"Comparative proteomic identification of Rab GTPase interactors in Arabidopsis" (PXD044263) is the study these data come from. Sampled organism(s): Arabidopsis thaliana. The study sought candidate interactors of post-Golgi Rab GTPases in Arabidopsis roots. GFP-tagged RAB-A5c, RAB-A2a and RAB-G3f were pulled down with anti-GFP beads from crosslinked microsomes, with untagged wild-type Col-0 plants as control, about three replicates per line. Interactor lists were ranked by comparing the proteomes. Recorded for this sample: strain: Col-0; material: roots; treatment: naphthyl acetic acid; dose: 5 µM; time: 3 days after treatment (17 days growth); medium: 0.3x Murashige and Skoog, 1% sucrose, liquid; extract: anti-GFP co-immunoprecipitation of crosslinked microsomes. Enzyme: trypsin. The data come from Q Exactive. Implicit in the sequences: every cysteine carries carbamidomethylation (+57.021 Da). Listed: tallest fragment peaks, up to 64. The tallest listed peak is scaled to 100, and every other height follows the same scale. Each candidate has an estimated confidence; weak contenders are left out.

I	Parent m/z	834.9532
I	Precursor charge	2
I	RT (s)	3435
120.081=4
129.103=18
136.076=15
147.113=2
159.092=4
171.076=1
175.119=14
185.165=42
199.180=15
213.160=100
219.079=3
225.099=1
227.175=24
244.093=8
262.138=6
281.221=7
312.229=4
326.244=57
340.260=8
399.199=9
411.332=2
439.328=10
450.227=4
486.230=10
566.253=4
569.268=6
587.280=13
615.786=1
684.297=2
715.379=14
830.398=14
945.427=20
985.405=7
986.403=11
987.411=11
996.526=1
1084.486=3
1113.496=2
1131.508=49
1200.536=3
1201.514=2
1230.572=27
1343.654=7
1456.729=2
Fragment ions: 129.103: y1-H2O, 147.113: y1, 159.092: imm(W), 185.165: a2, 199.180: int. LL-CO, 213.160: b2, 225.099: int. SH, 227.175: int. LL, 262.138: y2, 326.244: b3, 340.260: int. LLL, 399.199: y3, 411.332: a4, 439.328: b4, 486.230: y4, 566.253: y9++, 569.268: y5-H2O, 587.280: y5, 615.786: y10++, 715.379: y6, 830.398: y7, 945.427: y8, 1113.496: y9-H2O, 1131.508: y9, 1230.572: y10, 1343.654: y11, 1456.729: y12
Likeliest peptide: VLLLVWDDKTSHDK 99%
Formula: C76H121N19O23
Monoisotopic mass: 1667.8883 Da
Error: +2.1 ppm
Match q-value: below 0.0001
Residues the ladder does not order: V1-L2